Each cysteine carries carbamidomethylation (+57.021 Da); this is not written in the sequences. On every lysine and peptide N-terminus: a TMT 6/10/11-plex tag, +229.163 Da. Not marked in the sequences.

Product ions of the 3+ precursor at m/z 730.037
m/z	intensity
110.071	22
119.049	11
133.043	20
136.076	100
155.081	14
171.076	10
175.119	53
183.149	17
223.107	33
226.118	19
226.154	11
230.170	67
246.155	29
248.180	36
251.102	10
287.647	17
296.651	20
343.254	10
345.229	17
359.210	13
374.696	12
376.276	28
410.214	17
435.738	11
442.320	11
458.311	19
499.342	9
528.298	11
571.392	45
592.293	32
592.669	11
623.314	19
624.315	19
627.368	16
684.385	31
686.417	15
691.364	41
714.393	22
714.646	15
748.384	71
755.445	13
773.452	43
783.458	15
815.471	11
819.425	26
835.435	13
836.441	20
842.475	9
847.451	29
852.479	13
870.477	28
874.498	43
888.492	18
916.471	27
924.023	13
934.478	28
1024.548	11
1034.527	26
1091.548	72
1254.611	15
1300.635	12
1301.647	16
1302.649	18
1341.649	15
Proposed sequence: M(ox)NTVGVSYGCTSDLLVAR (firm, 99%)
Modifications: oxidation on M1 | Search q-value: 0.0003 | Protein match: Laminin subunit alpha-5 (LAMA5, A0A8V0ZTP1) | Protein positions: 3100-3117 | Neutral mass: 2187.089 Da | Order taken from the database: M1-T3, L15-V16
Annotated peaks: [(136.08, "immonium Y"), (1091.55, "y(10)"), (748.38, "b(5)"), (230.17, "intact tag"), (175.12, "y(1)"), (571.39, "y(5)"), (773.45, "y(7)"), (874.50, "y(8)"), (691.36, "b(4)"), (223.11, "internal-SY-CO"), (592.29, "b(3)"), (684.39, "b(5)-CH4SO"), (847.45, "b(6)"), (246.16, "y(2)"), (934.48, "b(7)"), (916.47, "b(7)-H2O"), (1034.53, "y(9)"), (133.04, "immonium C(cam)"), (458.31, "y(4)"), (627.37, "b(4)-CH4SO"), (1341.65, "y(12)"), (1254.61, "y(11)"), (783.46, "b(6)-CH4SO"), (686.42, "y(6)"), (755.45, "y(7)-H2O"), (528.30, "b(3)-CH4SO"), (251.10, "internal-SY")]

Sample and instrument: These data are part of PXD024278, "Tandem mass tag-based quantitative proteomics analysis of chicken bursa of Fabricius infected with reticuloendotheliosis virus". Taxonomy: Gallus gallus. Experimental condition: strain: specific-pathogen-free chicken; material: bursa of Fabricius; fraction: 5. Peptides were generated by digestion with trypsin. Data were collected with HCD fragmentation on Q Exactive Plus.